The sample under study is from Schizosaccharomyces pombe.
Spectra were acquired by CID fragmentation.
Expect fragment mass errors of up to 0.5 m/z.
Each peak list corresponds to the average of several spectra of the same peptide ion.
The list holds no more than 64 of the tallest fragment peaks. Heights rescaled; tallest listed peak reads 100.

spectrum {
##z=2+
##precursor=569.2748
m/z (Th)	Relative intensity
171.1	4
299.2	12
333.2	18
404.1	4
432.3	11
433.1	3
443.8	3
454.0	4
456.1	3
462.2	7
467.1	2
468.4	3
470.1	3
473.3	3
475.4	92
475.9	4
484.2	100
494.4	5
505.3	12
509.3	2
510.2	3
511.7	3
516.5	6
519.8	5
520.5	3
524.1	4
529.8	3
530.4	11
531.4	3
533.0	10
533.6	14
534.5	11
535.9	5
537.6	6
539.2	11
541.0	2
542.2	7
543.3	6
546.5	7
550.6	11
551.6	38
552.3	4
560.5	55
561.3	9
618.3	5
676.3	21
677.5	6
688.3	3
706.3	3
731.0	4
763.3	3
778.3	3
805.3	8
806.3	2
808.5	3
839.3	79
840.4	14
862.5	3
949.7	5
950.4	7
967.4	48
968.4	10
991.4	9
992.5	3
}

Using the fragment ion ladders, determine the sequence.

The precursor's neutral mass is 1136.535 Da, given m/z 569.2748 and charge 2+.

y ladder as read from the C-terminus, with water plus a proton (19.018) as the base:
y? 333.2: +314.2 = tentatively K/Q + W, order unknown
y? 432.3: +99.1 = V
y? 561.3: +129.0 = E
y? 676.3: +115.0 = D
y? 839.3: +163.0 = Y
y? 967.4: +128.1 = K/Q
Whole peptide (MH+) minus the last y ion: 170.1 = tentatively A + V, or G + L/I, order unknown

The b series goes from the N-terminus, and its starting value is a proton (1.007):
b2 171.1: +170.1 = tentatively A + V, or G + L/I, order unknown
b3 299.2: +128.1 = K/Q
b4 462.2: +163.0 = Y
b6 706.3: +244.1 = tentatively D + E, or F + P, or L/I + M, or M(+15.99) + P, order unknown
b7 805.3: +99.0 = V
b8 862.5: +57.2 = G
b9 991.4: +128.9 = E
How far from the last b ion to MH+ minus water? 128.1 = K/Q

Partial sequence: (170.1 Da)(K/Q)YDEVGE(K/Q).

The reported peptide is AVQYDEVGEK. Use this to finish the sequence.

170.1 = AV (calculated 170.106)
Whole peptide: calculated 1136.535 Da, measured 1136.535.

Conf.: firm
Labelled peaks: y3 (333.2) | y4 (432.3) | y5 (561.3) | y6 (676.3) | y7 (839.3) | y8 (967.4) | y8²⁺ (484.2) | y9²⁺ (533.6) | b2 (171.1) | b3 (299.2) | b4 (462.2) | b6 (706.3) | b7 (805.3) | b8 (862.5) | b9 (991.4) | y8-NH3 (950.4) | y8-H2O²⁺ (475.4) | b6-H2O (688.3) | precursor-H2O²⁺ (560.5) | y4 M+1 (433.1) | b7 M+1 (806.3) | y7 M+1 (840.4) | y8 M+1 (968.4) | b9 M+1 (992.5)